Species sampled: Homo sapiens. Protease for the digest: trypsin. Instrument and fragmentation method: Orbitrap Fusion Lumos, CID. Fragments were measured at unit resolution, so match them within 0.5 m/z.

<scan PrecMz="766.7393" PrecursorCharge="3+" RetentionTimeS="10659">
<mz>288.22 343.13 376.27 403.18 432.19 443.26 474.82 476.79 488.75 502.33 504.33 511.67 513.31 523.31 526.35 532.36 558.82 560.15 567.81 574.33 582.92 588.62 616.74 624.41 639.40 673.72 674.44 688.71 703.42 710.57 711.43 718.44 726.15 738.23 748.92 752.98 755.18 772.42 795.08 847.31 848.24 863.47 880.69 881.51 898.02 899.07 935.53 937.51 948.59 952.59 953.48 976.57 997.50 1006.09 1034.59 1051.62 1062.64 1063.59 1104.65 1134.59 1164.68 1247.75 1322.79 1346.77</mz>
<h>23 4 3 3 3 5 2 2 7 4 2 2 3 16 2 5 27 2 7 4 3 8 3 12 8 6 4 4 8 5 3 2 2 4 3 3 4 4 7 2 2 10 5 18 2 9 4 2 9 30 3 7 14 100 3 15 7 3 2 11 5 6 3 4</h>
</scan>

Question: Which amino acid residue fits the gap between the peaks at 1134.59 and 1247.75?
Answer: With a residue mass of 113.08, leucine or isoleucine (L/I) matches the gap of 113.16.

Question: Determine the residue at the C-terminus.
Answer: It is arginine (R).

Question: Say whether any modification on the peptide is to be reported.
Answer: Yes, the peptide is modified: a TMT 6/10/11-plex tag on the N-terminus and carbamidomethylation on C6.

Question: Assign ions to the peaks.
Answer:
288.22	y2 +LR
403.18	y3 +D
502.33	y4 +V
639.40	y5 +H
710.57	y6 +A
881.51	y8 +NG
952.59	y9 +A
1051.62	y10 +V
526.35	y10²⁺
1164.68	y11 +L
582.92	y11²⁺
1322.79	y13 +SA
718.44	y14²⁺ +I
703.42	b5
976.57	b7 +C[Carbamidomethyl]I
1134.59	b9 +SA
1247.75	b10 +L
624.41	b10²⁺
1346.77	b11 +V
795.08	b14²⁺ +ANG
899.07	b16²⁺ +AH
1006.09	b18²⁺ +VD
1062.64	b19²⁺ +L
935.53	y9-NH3
1034.59	y10-NH3
443.26	b3-H2O
948.59	b17²⁺ or a7
997.50	b18-NH3²⁺ or b18-H2O²⁺
953.48	y9 isotope

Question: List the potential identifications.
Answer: [TMT6plex]-SGSLEC[Carbamidomethyl]ISALVANGAHVDLR, probability 0.99

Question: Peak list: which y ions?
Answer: y2, y3, y4, y5, y6, y8, y9, y10, y11, y13 and y14.

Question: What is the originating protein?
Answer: Ankyrin repeat domain-containing protein 10 (ANKRD10, Q9NXR5), residues 135 to 154.

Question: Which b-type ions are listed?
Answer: b5, b7, b9, b10, b11, b14, b16, b18 and b19.

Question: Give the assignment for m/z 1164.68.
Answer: The peak at m/z 1164.68 comes from y11, that is, the last 11 residues (LVANGAHVDLR), charge 1+.